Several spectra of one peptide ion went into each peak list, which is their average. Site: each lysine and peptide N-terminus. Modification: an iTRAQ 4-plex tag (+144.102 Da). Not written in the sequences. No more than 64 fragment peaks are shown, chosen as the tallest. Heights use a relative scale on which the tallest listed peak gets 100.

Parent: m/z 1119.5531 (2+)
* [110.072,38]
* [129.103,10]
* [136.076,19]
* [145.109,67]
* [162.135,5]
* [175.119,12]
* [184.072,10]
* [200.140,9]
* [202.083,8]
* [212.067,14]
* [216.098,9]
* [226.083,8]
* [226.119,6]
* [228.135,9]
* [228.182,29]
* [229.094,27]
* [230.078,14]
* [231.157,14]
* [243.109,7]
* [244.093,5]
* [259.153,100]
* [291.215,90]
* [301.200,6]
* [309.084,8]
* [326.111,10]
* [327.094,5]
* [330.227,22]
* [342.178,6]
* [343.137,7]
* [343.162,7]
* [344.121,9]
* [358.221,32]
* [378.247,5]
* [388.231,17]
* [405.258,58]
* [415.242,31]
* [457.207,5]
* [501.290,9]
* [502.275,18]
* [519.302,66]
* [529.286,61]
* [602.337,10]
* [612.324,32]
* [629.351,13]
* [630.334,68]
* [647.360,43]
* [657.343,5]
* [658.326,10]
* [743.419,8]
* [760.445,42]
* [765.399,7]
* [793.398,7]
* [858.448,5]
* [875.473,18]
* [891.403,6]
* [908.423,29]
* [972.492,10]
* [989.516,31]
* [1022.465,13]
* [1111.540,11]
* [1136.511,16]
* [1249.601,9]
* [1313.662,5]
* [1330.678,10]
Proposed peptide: NVGNTYDNNINDIQNNK, very strong, 99%
PTMs: only the fixed ones | Monoisotopic mass: 2237.0916 Da | Matched intensity: 84% | Backbone bonds with an ion: 16 of 16 | Order not shown by the fragments: none
Fragment matches: 136.08: immonium Y; 145.11: tag ion; 200.14: int(NI-CO); 202.08: int(DN-CO); 216.10: int(NT); 228.14: int(NI); 229.09: int(NN); 230.08: int(DN); 231.16: a1; 243.11: int(QN); 259.15: b1; 291.22: y1; 330.23: a2; 342.18: int(NNI); 343.16: int(IND); 344.12: int(DNN); 358.22: b2; 388.23: y2-NH3; 405.26: y2; 415.24: b3; 457.21: int(DNNI); 501.29: y3-H2O; 502.28: y3-NH3; 519.30: y3; 529.29: b4; 602.34: a5; 612.32: b5-H2O; 629.35: y4-H2O; 630.33: b5; 647.36: y4; 743.42: y5-NH3; 760.45: y5; 765.40: a6; 793.40: b6; 858.45: y6-NH3; 875.47: y6; 891.40: b7-NH3; 908.42: b7; 972.49: y7-NH3; 989.52: y7; 1022.47: b8; 1136.51: b9; 1249.60: b10; 1313.66: y10-NH3; 1330.68: y10

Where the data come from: The sample material stems from Plasmodium falciparum. Peptides were fragmented with HCD.